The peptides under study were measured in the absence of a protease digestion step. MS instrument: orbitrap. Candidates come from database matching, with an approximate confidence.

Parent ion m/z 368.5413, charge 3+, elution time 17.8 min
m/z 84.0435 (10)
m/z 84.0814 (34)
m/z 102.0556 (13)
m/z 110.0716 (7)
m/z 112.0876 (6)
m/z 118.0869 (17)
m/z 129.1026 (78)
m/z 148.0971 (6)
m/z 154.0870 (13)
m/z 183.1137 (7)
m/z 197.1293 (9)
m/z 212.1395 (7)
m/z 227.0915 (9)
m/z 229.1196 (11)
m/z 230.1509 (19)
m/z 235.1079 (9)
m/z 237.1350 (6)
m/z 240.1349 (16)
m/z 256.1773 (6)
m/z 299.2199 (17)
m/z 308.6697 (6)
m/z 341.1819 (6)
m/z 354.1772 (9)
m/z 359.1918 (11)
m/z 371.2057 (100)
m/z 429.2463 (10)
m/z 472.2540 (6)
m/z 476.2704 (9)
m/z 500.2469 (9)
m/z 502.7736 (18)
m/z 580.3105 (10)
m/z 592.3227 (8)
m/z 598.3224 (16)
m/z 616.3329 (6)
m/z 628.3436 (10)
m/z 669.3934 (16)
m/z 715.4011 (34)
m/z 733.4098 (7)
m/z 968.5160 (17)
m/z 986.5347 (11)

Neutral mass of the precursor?
1102.602 Da, found by subtracting 1.00728 from the m/z and multiplying the difference by 3.

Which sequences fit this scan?
#1 RVDEKTKEV 99%

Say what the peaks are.
84.0435  immonium E-H2O
84.0814  immonium K-NH3
102.0556  immonium E
112.0876  immonium R-NH3
118.0869  y1
212.1395  internal-KT-H2O
229.1196  y2-H2O
230.1509  internal-KT
256.1773  b2
341.1819  internal-EKT-H2O
354.1772  b3-NH3
359.1918  internal-EKT
371.2057  b3
429.2463  b7^2+
472.2540  a4
476.2704  y4
500.2469  b4
628.3436  b5
715.4011  y6-H2O
733.4098  y6
968.5160  b8-H2O
986.5347  b8

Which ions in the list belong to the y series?
y1, y4 and y6.

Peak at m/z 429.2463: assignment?
Ion b7^2+ is the peak at m/z 429.2463: the first 7 residues (RVDEKTK), charge 2+.

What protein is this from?
Talin-1 (TLN1, Q9Y490), residues 339 to 347 (other genes whose proteins hold it: 1).

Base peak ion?
Ion: b3. m/z: 371.2057. Corresponds to the first 3 residues (RVD), charge 1+.